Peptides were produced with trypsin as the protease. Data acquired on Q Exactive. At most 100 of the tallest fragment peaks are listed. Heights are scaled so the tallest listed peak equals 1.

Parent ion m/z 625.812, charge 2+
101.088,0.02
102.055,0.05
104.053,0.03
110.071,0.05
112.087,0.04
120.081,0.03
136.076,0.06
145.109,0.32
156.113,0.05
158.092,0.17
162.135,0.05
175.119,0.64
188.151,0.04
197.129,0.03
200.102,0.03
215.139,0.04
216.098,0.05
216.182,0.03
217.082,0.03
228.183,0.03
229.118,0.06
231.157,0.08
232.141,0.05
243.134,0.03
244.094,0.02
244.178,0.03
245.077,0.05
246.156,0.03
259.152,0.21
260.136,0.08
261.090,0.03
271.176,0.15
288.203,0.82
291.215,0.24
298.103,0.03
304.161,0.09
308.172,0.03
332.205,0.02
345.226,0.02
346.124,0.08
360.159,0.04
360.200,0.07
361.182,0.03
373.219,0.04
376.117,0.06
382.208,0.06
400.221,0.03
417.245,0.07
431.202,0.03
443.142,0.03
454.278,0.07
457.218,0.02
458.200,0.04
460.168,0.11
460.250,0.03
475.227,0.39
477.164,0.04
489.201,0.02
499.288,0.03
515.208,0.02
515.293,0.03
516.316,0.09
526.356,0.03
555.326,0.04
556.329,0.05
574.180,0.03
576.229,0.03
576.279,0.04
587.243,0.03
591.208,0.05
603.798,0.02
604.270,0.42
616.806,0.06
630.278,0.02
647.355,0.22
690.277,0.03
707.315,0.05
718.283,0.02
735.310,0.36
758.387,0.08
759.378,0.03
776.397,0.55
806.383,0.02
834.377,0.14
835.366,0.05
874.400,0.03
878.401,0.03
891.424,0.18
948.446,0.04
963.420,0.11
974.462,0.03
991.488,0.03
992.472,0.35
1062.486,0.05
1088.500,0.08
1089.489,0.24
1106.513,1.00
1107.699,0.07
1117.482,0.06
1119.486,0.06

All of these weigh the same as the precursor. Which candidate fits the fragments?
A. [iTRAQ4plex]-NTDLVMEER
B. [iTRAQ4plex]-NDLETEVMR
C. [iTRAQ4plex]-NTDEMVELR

Choice C, [iTRAQ4plex]-NTDEMVELR. b and y ion matches: 8 for A, 3 for B and 15 for C.

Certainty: very strong
Peaks accounted for:
102.055	immonium E
104.053	immonium M
112.087	immonium R-NH3
145.109	intact tag
158.092	y1-NH3+
175.119	y1+
215.139	internal EL-CO
217.082	internal TD
229.118	internal VE
231.157	a1+
243.134	internal EL
245.077	internal DE
259.152	b1+
261.090	internal EM
271.176	y2-NH3+
288.203	y2+
332.205	a2+
346.124	internal TDE
360.159	internal EMV
360.200	b2+
376.117	internal DEM
400.221	y3-NH3+
417.245	y3+
457.218	b3-H2O+
458.200	b3-NH3+
475.227	b3+
477.164	internal TDEM
489.201	internal EMVE
499.288	y4-NH3+
516.316	y4+
576.279	a4+
587.243	b4-NH3+
604.270	b4+
616.806	prec-H2O++
647.355	y5+
707.315	a5+
718.283	b5-NH3+
735.310	b5+
758.387	y6-H2O+
759.378	y6-NH3+
776.397	y6+
806.383	a6+
834.377	b6+
874.400	y7-NH3+
891.424	y7+
963.420	b7+
974.462	y8-H2O+
992.472	y8+